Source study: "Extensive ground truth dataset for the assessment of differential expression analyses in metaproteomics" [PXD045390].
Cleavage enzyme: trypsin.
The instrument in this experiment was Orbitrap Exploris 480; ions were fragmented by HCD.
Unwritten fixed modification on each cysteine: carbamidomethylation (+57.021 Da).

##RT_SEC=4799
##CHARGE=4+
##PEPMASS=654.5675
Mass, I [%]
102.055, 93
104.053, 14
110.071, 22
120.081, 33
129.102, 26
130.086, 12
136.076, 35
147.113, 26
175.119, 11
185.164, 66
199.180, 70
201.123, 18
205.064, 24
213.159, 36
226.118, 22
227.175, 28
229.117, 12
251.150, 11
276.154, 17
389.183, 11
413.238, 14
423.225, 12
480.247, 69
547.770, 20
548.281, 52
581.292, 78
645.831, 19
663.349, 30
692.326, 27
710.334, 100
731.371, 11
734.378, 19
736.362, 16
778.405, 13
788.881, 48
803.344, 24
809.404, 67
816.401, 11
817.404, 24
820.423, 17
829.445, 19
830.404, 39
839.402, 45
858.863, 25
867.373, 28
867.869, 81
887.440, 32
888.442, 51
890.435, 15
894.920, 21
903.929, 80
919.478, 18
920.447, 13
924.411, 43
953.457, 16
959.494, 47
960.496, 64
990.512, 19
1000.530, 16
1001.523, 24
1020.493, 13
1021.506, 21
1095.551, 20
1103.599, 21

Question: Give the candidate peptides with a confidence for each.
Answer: VLEALHDTRPDVDDTEVETGFEK
Conf.: 99%
Lower-ranked matches: -

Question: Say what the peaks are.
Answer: 147.113 = y1; 276.154 = y2; 423.225 = y3; 480.247 = y4; 581.292 = y5; 710.334 = y6; 809.404 = y7; 213.159 = b2; 413.238 = b4; 778.405 = b7; 731.371 = b13++; 788.881 = b14++; 839.402 = b15++; 903.929 = b16++; 953.457 = b17++; 129.102 = y1-H2O; 130.086 = y1-NH3; 692.326 = y6-H2O; 920.447 = y8-H2O; 830.404 = b15-H2O++; 894.920 = b16-H2O++; 185.164 = a2; 201.123 = internal EV-CO; 229.117 = internal EV; 102.055 = imm E; 110.071 = imm H; 120.081 = imm F
Likely interfering peptide: IHPGTFYALPQAPQQYK/3 at m/z 653.67, with 251.150 = b2; 663.349 = y5; 734.378 = y6; 816.401 = b7; 887.440 = b8; 959.494 = y8; 1000.530 = b9